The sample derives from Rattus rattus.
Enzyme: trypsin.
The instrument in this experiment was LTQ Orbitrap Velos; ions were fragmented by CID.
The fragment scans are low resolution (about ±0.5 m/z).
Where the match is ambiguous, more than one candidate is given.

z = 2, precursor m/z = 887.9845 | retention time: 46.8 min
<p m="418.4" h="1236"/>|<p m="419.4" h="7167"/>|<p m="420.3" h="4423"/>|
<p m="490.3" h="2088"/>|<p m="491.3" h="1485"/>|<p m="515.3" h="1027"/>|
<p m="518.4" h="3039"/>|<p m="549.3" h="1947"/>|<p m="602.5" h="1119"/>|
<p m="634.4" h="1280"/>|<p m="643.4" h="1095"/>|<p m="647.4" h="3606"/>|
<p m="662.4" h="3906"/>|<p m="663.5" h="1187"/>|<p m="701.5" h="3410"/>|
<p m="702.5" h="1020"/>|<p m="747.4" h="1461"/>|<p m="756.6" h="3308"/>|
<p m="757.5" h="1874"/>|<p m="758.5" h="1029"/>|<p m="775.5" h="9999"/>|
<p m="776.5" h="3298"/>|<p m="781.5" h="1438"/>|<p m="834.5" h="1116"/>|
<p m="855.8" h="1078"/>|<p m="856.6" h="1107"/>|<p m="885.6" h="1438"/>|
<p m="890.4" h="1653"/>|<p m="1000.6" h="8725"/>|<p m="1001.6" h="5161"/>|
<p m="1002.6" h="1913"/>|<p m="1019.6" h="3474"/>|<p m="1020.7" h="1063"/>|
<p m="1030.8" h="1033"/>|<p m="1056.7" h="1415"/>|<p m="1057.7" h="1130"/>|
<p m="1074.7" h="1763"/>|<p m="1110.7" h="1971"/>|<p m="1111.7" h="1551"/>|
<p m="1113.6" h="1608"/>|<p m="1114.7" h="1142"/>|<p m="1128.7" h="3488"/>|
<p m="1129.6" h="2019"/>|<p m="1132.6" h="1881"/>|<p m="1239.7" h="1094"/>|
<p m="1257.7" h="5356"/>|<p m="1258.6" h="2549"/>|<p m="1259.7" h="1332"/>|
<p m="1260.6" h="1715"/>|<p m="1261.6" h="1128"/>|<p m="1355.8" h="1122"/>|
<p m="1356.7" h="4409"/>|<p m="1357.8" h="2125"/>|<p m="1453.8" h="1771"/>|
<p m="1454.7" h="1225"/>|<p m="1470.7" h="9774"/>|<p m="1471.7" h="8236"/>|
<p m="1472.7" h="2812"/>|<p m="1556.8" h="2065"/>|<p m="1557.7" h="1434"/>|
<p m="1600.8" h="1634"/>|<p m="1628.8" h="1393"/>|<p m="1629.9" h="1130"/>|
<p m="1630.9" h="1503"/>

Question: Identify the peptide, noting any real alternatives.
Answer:
1. [+304.2054]-NVEQDELQQVIR, 0.99

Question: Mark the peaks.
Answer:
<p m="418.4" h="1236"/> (unassigned)|<p m="419.4" h="7167"/> (b1)|<p m="420.3" h="4423"/> (unassigned)|
<p m="490.3" h="2088"/> (a2)|<p m="491.3" h="1485"/> (unassigned)|<p m="515.3" h="1027"/> (y4)|
<p m="518.4" h="3039"/> (b2)|<p m="549.3" h="1947"/> (unassigned)|<p m="602.5" h="1119"/> (unassigned)|
<p m="634.4" h="1280"/> (unassigned)|<p m="643.4" h="1095"/> (y5)|<p m="647.4" h="3606"/> (b3)|
<p m="662.4" h="3906"/> (unassigned)|<p m="663.5" h="1187"/> (unassigned)|<p m="701.5" h="3410"/> (unassigned)|
<p m="702.5" h="1020"/> (unassigned)|<p m="747.4" h="1461"/> (a4)|<p m="756.6" h="3308"/> (y6)|
<p m="757.5" h="1874"/> (unassigned)|<p m="758.5" h="1029"/> (unassigned)|<p m="775.5" h="9999"/> (b4)|
<p m="776.5" h="3298"/> (b4 M+1)|<p m="781.5" h="1438"/> (unassigned)|<p m="834.5" h="1116"/> (unassigned)|
<p m="855.8" h="1078"/> (unassigned)|<p m="856.6" h="1107"/> (unassigned)|<p m="885.6" h="1438"/> (y7)|
<p m="890.4" h="1653"/> (b5)|<p m="1000.6" h="8725"/> (y8)|<p m="1001.6" h="5161"/> (y8 M+1)|
<p m="1002.6" h="1913"/> (unassigned)|<p m="1019.6" h="3474"/> (b6)|<p m="1020.7" h="1063"/> (b6 M+1)|
<p m="1030.8" h="1033"/> (unassigned)|<p m="1056.7" h="1415"/> (unassigned)|<p m="1057.7" h="1130"/> (unassigned)|
<p m="1074.7" h="1763"/> (unassigned)|<p m="1110.7" h="1971"/> (y9-H2O)|<p m="1111.7" h="1551"/> (unassigned)|
<p m="1113.6" h="1608"/> (unassigned)|<p m="1114.7" h="1142"/> (unassigned)|<p m="1128.7" h="3488"/> (y9)|
<p m="1129.6" h="2019"/> (y9 M+1)|<p m="1132.6" h="1881"/> (b7)|<p m="1239.7" h="1094"/> (y10-H2O)|
<p m="1257.7" h="5356"/> (y10)|<p m="1258.6" h="2549"/> (y10 M+1)|<p m="1259.7" h="1332"/> (unassigned)|
<p m="1260.6" h="1715"/> (b8)|<p m="1261.6" h="1128"/> (b8 M+1)|<p m="1355.8" h="1122"/> (unassigned)|
<p m="1356.7" h="4409"/> (y11)|<p m="1357.8" h="2125"/> (y11 M+1)|<p m="1453.8" h="1771"/> (unassigned)|
<p m="1454.7" h="1225"/> (unassigned)|<p m="1470.7" h="9774"/> (unassigned)|<p m="1471.7" h="8236"/> (unassigned)|
<p m="1472.7" h="2812"/> (unassigned)|<p m="1556.8" h="2065"/> (unassigned)|<p m="1557.7" h="1434"/> (unassigned)|
<p m="1600.8" h="1634"/> (b11)|<p m="1628.8" h="1393"/> (unassigned)|<p m="1629.9" h="1130"/> (unassigned)|
<p m="1630.9" h="1503"/> (unassigned)

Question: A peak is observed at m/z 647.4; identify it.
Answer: The m/z 647.4 peak is b3, meaning the first 3 residues (NVE), charge 1+.

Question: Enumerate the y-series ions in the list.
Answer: y4, y5, y6, y7, y8, y9, y10 and y11.